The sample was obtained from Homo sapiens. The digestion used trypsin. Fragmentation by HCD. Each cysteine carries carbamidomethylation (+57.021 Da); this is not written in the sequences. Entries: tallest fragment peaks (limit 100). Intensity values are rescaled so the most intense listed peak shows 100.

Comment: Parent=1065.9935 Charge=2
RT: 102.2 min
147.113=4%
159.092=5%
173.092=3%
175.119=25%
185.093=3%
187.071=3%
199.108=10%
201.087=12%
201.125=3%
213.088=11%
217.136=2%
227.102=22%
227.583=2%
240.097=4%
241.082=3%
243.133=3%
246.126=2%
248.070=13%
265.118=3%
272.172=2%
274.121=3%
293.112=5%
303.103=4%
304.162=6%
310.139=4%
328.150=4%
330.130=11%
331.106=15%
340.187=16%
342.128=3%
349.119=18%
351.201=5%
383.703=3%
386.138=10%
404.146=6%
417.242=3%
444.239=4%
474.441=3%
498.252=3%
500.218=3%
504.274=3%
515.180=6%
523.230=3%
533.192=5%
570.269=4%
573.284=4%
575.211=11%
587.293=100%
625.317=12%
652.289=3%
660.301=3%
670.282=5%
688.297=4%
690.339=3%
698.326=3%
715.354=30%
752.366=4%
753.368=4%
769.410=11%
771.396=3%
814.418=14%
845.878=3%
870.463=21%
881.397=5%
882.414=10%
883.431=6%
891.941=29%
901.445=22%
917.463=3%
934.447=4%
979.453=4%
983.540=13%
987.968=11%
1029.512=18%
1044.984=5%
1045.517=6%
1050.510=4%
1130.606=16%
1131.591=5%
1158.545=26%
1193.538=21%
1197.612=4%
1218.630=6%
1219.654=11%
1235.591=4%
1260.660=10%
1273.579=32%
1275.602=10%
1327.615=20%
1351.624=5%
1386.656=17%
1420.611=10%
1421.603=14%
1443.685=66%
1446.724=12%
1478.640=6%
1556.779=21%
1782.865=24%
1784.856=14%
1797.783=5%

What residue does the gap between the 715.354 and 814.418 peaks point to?
The spacing comes out at 99.064. That corresponds to valine (V), residue mass 99.068.

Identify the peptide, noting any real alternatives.
CSTPELGLDEQSVQPWER (very high, 99%)

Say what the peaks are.
175.12	y1
304.16	y2
587.29	y4
715.35	y5
814.42	y6
901.45	y7
1029.51	y8
1158.55	y9
1273.58	y10
1386.66	y11
1443.69	y12
1556.78	y13
1782.87	y15
891.94	y15^2
248.07	b2
349.12	b3
575.21	b5
688.30	b6
570.27	y4-NH3
698.33	y5-NH3
883.43	y7-H2O
331.11	b3-H2O
670.28	b6-H2O
660.30	a6
199.11	int TP
227.10	int PE
243.13	int EL
310.14	int TPE-H2O
328.15	int TPE
340.19	int PEL
625.32	int PELGLD
159.09	imm(W)

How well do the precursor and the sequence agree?
A theoretical m/z of 1065.9917 puts the error at +1.7 ppm.

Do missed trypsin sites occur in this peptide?
No missed sites.